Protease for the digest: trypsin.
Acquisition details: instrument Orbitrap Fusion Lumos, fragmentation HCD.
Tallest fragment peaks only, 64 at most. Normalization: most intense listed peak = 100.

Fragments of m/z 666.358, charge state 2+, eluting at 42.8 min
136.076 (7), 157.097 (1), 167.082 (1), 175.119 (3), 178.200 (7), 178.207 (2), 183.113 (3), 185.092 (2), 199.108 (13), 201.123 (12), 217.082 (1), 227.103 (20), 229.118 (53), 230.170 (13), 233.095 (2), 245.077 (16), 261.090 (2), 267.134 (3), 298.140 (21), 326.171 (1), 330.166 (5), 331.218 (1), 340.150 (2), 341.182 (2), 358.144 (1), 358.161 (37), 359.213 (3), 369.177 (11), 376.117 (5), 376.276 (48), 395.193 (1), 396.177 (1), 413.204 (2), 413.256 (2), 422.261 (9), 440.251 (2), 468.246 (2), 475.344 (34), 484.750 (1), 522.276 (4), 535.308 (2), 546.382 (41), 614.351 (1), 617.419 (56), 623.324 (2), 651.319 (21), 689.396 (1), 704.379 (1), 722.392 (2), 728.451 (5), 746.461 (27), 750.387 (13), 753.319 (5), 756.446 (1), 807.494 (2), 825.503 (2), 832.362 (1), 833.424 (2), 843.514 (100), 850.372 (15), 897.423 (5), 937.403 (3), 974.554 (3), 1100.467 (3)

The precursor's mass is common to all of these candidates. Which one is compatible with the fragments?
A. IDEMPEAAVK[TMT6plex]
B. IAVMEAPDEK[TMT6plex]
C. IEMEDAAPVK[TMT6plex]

Best fit: A
Matched b and y ions: 10 for A, 1 for B and 2 for C.

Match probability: 99%
Ion assignments: y6+ (843.514); y4+ (617.419); b2+ (229.118); y1+ (376.276); y3+ (546.382); b3+ (358.161); y2+ (475.344); y5+ (746.461); internal PEA (298.140); internal PE (227.103); internal DE (245.077); internal PE-CO (199.108); cleaved tag (230.170); a2+ (201.123); internal PEAA (369.177); y6++ (422.261); y5-H2O+ (728.451); internal DEM (376.117); a3+ (330.166); y7+ (974.554); y6-H2O+ (825.503); internal PEAAV (468.246); y6-H2O++ (413.256); internal EM (261.090); internal EM-CO (233.095); b3-H2O+ (340.150); internal EMP (358.144); internal DE-CO (217.082)